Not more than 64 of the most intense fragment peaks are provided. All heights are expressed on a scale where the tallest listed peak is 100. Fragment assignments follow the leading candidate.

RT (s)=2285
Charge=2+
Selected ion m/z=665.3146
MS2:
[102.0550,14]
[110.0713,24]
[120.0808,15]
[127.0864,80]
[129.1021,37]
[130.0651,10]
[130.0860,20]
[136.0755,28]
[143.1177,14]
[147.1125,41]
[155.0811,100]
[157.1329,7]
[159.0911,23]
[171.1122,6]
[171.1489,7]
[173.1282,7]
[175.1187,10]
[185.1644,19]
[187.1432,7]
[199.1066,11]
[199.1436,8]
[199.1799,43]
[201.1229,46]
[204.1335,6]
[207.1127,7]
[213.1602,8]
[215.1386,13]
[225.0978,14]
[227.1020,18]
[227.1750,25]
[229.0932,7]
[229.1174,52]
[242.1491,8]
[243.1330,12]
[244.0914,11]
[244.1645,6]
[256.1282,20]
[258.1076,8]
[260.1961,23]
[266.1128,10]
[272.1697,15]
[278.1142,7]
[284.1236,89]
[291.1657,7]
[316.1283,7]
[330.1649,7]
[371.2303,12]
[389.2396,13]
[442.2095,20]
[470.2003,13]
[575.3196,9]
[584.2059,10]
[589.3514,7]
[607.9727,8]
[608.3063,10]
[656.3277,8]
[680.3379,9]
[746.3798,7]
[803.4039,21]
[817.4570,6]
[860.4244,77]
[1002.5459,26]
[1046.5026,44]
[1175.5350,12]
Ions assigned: 147.11 y1 +K; 260.20 y2 +I; 389.24 y3 +E; 575.32 y4 +W; 746.38 y6 +GN; 803.40 y7 +G; 860.42 y8 +G; 1046.50 y9 +W; 1175.54 y10 +E; 155.08 b2 +GP; 284.12 b3 +E; 470.20 b4 +W; 129.10 y1-H2O; 130.09 y1-NH3; 371.23 y3-H2O; 266.11 b3-H2O; 127.09 a2; 256.13 a3; 442.21 a4; 199.11 internal-PE-CO; 215.14 internal-EI-CO; 227.10 internal-PE; 229.09 internal-GGN; 243.13 internal-EI; 316.13 internal-EW; 102.06 imm E; 159.09 imm W
Peptide candidates: {"GPEWGGGNWEIK": 0.99}
Modified residues: none
Mass error: -0.2 ppm
Share of listed intensity explained: 59%
Bond coverage: 9 of 11
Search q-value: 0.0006
Observed mass: 1328.615 Da

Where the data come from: The sample was prepared from Arabidopsis thaliana. The digesting enzyme was trypsin. Run on LTQ, fragmented with HCD.